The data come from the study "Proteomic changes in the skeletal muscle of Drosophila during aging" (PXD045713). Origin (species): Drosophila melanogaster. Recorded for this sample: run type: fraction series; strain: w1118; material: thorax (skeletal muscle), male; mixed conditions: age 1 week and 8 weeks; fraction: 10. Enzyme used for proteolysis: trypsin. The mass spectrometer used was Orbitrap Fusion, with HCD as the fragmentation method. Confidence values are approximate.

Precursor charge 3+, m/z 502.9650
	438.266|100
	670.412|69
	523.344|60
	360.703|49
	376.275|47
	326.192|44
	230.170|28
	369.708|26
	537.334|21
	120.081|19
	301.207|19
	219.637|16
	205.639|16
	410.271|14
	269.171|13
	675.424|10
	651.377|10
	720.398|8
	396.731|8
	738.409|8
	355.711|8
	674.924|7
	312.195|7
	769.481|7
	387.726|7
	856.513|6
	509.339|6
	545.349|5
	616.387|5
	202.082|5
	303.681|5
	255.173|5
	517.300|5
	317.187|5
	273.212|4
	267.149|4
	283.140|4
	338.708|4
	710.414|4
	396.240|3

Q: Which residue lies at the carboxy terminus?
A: K, that is, lysine.

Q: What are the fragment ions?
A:
376.275: y1 +K[TMT6plex]
523.344: y2 +F
670.412: y3 +F
769.481: y4 +V
856.513: y5 +S
301.207: b1 +[TMT6plex]-A
438.266: b2 +H
219.637: b2++
537.334: b3 +V
269.171: b3++
651.377: b4 +N
326.192: b4++
738.409: b5 +S
369.708: b5++
317.187: b4-H2O++
720.398: b5-H2O
360.703: b5-H2O++
273.212: a1
410.271: a2
509.339: a3
710.414: a5
202.082: internal NS
120.081: imm. F
230.170: tag ion

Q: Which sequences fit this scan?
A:
1. [TMT6plex]-AHVNSVFFK[TMT6plex] (0.99)

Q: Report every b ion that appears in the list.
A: b1, b2, b3, b4 and b5.